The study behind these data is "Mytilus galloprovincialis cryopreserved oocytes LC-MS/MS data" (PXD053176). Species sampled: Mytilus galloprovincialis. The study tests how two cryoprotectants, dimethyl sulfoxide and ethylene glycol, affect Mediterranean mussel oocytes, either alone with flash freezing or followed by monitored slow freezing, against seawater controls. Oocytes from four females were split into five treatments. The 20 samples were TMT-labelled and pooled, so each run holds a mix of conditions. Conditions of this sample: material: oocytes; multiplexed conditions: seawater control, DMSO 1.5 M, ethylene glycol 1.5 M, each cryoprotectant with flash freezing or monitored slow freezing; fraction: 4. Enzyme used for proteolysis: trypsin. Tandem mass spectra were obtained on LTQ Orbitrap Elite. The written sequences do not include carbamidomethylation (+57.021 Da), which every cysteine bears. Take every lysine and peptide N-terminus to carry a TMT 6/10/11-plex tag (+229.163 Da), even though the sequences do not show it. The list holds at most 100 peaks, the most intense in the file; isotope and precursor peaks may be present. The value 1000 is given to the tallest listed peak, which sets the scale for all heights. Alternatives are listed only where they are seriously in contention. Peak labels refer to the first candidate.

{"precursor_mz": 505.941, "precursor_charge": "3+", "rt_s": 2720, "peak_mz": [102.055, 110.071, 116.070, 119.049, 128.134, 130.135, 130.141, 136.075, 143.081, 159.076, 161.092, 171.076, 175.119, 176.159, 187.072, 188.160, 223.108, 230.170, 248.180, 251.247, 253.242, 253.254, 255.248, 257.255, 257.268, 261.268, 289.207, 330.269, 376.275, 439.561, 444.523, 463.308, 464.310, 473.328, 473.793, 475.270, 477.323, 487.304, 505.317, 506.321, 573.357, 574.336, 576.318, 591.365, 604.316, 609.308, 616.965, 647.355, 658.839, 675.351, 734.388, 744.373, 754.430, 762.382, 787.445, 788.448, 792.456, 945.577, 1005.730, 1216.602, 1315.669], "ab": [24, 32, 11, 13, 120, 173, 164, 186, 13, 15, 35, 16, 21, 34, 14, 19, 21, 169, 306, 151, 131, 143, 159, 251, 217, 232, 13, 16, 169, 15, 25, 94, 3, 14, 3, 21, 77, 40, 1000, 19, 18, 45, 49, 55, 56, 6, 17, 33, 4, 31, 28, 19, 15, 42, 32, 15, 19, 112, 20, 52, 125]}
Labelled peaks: 376.275 -> y1; 477.323 -> y2; 591.365 -> y3; 754.430 -> y4; 475.270 -> b3; 604.316 -> b4; 675.351 -> b5; 762.382 -> b6; 573.357 -> y3-H2O; 574.336 -> y3-NH3; 744.373 -> b6-H2O; 576.318 -> a4; 647.355 -> a5; 734.388 -> a6; 102.055 -> Imm-E; 136.075 -> Imm-Y; 230.170 -> cleaved tag; 128.134 -> tag reporter; 130.135 -> tag reporter; 130.141 -> tag reporter
Best match: TSGEASYNTK
Estimated confidence: 99%
Modifications: only the fixed ones | Formula: C59[13C]8H108N14[15N]2O23 | Calculated mass: 1514.7982 Da | Bond coverage: 7 of 9 | From protein: Vitellinogen open beta-sheet domain-containing protein (MGAL_10B011716, A0A8B6HL13) | Location: 2564-2573 | Taxon: Mytilus galloprovincialis | Measured neutral mass: 1514.801 Da